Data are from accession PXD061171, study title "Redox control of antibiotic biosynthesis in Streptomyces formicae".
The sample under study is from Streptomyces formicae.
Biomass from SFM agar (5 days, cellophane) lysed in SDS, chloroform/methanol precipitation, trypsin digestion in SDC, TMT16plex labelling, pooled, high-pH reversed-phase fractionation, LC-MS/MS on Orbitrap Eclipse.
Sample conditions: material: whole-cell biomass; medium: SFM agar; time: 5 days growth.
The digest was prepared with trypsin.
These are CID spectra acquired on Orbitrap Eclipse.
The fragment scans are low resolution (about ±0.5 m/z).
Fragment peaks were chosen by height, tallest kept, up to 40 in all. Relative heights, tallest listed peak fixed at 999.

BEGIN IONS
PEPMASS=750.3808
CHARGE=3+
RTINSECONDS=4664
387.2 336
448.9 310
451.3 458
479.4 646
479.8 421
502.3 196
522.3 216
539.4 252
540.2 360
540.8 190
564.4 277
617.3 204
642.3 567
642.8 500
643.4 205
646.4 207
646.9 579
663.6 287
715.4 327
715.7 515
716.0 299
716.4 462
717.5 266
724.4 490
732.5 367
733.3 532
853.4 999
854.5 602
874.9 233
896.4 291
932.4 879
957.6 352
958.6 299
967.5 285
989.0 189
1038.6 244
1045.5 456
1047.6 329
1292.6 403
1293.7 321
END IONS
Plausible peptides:
* [TMTpro]-EGQNYC[Carbamidomethyl]NLLHVDDLVR: confident
Molecular formula: C90[13C]7H154N26[15N]2O31S | Protein match: UDP-glucose 4-epimerase (KY5_0512, A0A291Q1C5) | Location: 200-215 | Precursor neutral mass: 2248.121 Da
Explained peaks: 387.2 y3; 502.3 y4; 540.2 y9(2+); 617.3 y5; 642.3 b8(2+); 715.4 b4-18; 733.3 b4; 853.4 y7; 854.5 y7 isotope; 896.4 b5; 932.4 b13(2+); 989.0 b14(2+)